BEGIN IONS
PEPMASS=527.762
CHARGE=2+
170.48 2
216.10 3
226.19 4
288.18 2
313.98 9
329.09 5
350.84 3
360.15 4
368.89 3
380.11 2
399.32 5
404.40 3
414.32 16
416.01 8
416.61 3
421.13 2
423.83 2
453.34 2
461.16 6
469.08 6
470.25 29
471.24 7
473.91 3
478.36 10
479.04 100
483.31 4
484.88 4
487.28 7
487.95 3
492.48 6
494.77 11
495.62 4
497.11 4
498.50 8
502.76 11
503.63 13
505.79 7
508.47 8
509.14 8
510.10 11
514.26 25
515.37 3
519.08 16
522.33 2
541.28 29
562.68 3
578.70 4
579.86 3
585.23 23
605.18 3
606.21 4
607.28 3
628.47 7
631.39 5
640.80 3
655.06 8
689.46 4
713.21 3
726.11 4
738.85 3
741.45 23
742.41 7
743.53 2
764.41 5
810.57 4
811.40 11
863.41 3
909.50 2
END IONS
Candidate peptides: {"DKLLASLS(+79.97)Q": "95%"}
Formula: C42H76N11O18P
Monoisotopic mass: 1053.5107 Da
Cleavages seen: 5 of 8
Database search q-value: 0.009
Marked peaks: 226.19 is b2-H2O | 313.98 is y2 | 453.34 is b4-NH3 | 470.25 is b4 | 471.24 is b4 iso1 | 479.04 is precursor-H3PO4++ | 487.28 is y5-H3PO4 | 514.26 is y4 | 515.37 is y4 iso1 | 519.08 is precursor-H2O++ | 541.28 is b5 | 585.23 is y5 | 628.47 is b6 | 741.45 is b7 | 742.41 is b7 iso1 | 810.57 is b8-H3PO4 | 811.40 is y7

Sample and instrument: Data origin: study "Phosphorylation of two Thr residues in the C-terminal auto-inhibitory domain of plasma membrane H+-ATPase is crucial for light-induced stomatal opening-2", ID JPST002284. The sample comes from Arabidopsis thaliana. Recorded for this sample: material: guard cell protoplasts; extract: phosphopeptide enrichment (HAMMOC titania). Digest: trypsin. For these measurements the instrument was LTQ Orbitrap. Low-resolution MS/MS; allow 0.5 m/z on fragment masses.